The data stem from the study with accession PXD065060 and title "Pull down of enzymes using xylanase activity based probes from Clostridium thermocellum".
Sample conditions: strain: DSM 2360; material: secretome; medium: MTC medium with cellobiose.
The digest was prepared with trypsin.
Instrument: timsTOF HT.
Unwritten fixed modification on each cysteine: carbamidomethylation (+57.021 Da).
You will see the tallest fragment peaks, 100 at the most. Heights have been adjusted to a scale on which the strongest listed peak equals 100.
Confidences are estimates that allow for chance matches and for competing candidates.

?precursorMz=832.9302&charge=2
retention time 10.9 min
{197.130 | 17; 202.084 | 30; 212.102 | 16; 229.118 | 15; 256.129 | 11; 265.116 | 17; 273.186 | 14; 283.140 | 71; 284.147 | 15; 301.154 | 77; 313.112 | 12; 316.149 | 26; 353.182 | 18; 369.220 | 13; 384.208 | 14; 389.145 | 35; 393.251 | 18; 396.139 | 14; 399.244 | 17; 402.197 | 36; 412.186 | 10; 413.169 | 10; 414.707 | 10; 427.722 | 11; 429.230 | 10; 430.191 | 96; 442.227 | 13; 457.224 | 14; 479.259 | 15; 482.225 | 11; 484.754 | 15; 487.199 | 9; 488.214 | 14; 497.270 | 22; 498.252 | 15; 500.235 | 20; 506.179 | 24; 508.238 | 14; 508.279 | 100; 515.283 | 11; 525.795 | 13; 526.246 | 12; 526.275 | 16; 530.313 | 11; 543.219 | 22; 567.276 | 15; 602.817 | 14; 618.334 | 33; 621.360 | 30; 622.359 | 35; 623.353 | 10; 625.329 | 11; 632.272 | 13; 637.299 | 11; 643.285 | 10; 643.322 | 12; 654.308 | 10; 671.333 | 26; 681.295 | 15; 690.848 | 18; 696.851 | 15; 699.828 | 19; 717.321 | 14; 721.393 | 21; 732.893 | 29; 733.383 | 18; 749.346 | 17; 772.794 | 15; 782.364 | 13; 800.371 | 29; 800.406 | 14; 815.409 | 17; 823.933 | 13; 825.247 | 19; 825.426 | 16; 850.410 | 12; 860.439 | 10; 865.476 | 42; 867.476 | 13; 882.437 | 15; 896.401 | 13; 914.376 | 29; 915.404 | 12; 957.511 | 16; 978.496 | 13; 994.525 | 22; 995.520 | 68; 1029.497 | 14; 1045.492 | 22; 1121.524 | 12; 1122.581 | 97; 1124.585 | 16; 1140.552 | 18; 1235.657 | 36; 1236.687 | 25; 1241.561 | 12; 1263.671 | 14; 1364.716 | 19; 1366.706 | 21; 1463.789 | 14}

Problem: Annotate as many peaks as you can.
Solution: 393.251 = y3 | 508.279 = y4 | 621.360 = y5 | 865.476 = y7 | 994.525 = y8 | 1122.581 = y9 | 1235.657 = y10 | 618.334 = y10 2+ | 1364.716 = y11 | 1463.789 = y12 | 202.084 = b2 | 301.154 = b3 | 430.191 = b4 | 671.333 = b6 | 800.371 = b7 | 283.140 = b3-H2O | 412.186 = b4-H2O | 413.169 = b4-NH3 | 526.246 = b5-NH3 | 654.308 = b6-NH3 | 782.364 = b7-H2O | 914.376 = b8-NH3 | 1140.552 = b10-NH3 | 402.197 = a4 | 823.933 = prec-H2O 2+ | 229.118 = internal VE | 316.149 = internal SVE | 389.145 = internal QEM | 429.230 = internal SVEL | 500.235 = internal ELQE

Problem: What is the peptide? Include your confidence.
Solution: NSVELQEMLLDFVK
Assignment confidence: 99%